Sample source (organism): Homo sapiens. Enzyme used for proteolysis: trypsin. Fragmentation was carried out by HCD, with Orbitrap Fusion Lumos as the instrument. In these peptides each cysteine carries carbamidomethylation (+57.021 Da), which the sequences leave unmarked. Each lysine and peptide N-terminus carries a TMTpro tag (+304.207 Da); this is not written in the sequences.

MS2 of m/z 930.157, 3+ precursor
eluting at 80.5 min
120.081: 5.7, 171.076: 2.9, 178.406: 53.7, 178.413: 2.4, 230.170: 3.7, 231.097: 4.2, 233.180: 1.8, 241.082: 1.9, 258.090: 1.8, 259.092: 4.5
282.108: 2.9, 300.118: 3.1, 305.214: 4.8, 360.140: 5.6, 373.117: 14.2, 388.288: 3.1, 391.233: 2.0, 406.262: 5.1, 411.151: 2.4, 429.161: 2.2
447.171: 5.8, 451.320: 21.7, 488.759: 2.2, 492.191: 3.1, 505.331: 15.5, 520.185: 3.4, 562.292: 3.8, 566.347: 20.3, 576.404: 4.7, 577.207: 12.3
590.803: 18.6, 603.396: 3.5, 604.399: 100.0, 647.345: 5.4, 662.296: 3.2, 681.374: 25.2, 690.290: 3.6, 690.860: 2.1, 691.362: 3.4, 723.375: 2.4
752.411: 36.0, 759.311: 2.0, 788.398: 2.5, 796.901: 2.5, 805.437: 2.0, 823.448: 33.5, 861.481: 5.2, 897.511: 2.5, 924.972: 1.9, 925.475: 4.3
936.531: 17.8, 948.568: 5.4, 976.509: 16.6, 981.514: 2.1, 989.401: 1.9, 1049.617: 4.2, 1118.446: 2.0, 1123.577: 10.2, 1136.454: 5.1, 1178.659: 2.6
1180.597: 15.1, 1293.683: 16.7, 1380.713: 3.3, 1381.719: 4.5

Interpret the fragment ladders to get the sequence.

Precursor at m/z 930.157 and 3+, hence neutral mass 2787.449 Da.

The y ladder begins at 19.018 (water plus a proton) and is read from the C-terminus:
y1 451.320: +432.302 = K(+304.21)
y2 566.347: +115.027 = D
y3 681.374: +115.027 = D
y4 752.411: +71.037 = A
y5 823.448: +71.037 = A
y6 936.531: +113.083 = L/I
y7 1049.617: +113.086 = L/I
y8 1178.659: +129.042 = E
Remaining mass between the last y ion and MH+: 1609.80 = residues left unassigned

Stepping through the b ions from the N-terminus, beginning from a proton (1.007):
b1 406.262: +405.255 = T with the terminal +304.21
b2 505.331: +99.069 = V
b3 604.399: +99.068 = V
b5 861.481: +257.082 = a gap, perhaps C(+57.02) + P, or E + Q
b6 976.509: +115.028 = D
b7 1123.577: +147.068 = F
b8 1180.597: +57.020 = G
b9 1293.683: +113.086 = L/I
b10 1380.713: +87.030 = S

b 1380.713 plus y 1178.659 differs from the neutral mass plus two protons by 230.09 = a gap, perhaps E + T, or M + V

Combined: TVV[257.082]DFGLS[230.09]ELLAADDK. These steps give only the mass of each gap. Any L could be I.

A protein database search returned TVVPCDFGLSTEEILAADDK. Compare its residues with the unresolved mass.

257.082 = PC[Carbamidomethyl] (calculated 257.083)
230.09 = TE (calculated 230.090)
The peptide's calculated mass is 2787.450 Da.

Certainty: 0.99
Assignments:
m/z 120.081: immonium F
m/z 231.097: internal TE
m/z 241.082: internal EE-H2O
m/z 258.090: internal PC
m/z 259.092: internal EE
m/z 305.214: tag ion
m/z 360.140: internal TEE
m/z 373.117: internal PCD
m/z 406.262: b1
m/z 447.171: internal STEE
m/z 451.320: y1
m/z 505.331: b2
m/z 520.185: internal PCDF
m/z 566.347: y2
m/z 576.404: a3
m/z 577.207: internal PCDFG
m/z 604.399: b3
m/z 681.374: y3
m/z 690.290: internal PCDFGL
m/z 752.411: y4
m/z 805.437: y5-H2O
m/z 823.448: y5
m/z 861.481: b5
m/z 936.531: y6
m/z 976.509: b6
m/z 1049.617: y7
m/z 1123.577: b7
m/z 1178.659: y8
m/z 1180.597: b8
m/z 1293.683: b9
m/z 1380.713: b10
m/z 1381.719: b10 isotope